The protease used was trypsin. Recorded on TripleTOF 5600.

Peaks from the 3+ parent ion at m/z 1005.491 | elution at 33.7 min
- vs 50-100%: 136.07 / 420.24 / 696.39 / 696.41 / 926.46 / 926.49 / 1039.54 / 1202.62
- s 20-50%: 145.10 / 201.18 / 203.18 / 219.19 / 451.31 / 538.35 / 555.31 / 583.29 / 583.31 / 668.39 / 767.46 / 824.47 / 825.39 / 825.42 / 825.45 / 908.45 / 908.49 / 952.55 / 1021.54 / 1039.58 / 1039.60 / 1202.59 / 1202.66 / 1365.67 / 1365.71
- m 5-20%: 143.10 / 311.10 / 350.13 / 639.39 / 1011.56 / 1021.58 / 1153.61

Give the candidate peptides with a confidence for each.
[+304.2054]-DYLETLYYGEYM[+15.9949]NSGAGAGTSK[+304.2054]
ID confidence: 0.99

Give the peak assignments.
{"b1": 420.24, "b6": 1039.54, "imm(Y)": 136.07, "b5": 926.46, "b3": 696.39, "y4": 696.41, "b7": 1202.62, "b4": 825.42, "y6": 824.47, "y1": 451.31, "b6-H2O": 1021.54, "y9": 1039.58, "b2": 583.31, "y2": 538.35, "a3": 668.39, "y14++": 825.39, "y5": 767.46, "y8": 952.55, "b8": 1365.67, "a2": 555.31, "a6": 1011.56, "y10": 1153.61, "int(YM[+15.9949])": 311.10, "y3": 639.39}

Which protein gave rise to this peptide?
Pectinesterase (Ahy_A05g025042, A0A445D7V0), residues 490 to 511.

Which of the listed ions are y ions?
y1, y2, y3, y4, y5, y6, y8, y9, y10 and y14.

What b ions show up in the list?
b1, b2, b3, b4, b5, b6, b7 and b8.

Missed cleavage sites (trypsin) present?
Zero missed sites.